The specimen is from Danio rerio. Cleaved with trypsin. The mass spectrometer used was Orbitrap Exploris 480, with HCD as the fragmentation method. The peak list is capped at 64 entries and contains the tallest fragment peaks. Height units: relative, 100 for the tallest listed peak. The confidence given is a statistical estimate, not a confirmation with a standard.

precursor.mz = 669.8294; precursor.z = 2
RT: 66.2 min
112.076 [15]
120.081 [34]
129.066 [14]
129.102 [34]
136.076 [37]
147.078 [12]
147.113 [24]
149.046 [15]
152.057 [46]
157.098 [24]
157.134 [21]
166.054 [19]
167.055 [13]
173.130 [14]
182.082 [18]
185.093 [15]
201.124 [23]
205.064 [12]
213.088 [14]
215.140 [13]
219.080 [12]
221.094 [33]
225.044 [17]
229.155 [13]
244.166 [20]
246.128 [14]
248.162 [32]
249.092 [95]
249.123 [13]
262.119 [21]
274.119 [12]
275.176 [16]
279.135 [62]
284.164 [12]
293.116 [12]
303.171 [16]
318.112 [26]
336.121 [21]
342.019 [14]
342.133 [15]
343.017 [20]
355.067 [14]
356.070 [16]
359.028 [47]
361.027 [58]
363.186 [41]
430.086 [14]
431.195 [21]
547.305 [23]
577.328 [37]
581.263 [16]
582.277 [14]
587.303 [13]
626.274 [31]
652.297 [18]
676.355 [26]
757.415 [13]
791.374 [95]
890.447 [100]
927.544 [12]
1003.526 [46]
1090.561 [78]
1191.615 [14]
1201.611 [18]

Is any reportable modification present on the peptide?
Yes; oxidation on M1.

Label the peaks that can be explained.
147.113 y1 +K, 248.162 y2 +T, 363.186 y3 +D, 547.305 y5 +AI, 676.355 y6 +E, 791.374 y7 +D, 890.447 y8 +V, 1003.526 y9 +L, 1090.561 y10 +S, 1191.615 y11 +T, 249.092 b2 +M[Oxidation]T, 336.121 b3 +S, 129.102 y1-H2O, 587.303 y11-H2O++, 185.093 b2-CH4SO, 318.112 b3-H2O, 431.195 b4-H2O, 221.094 a2, 173.130 int(SL-CO), 201.124 int(SL)

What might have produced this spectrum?
M[Oxidation]TSLVDEAIDTK
P(correct): 0.99
Lower-ranked matches: none found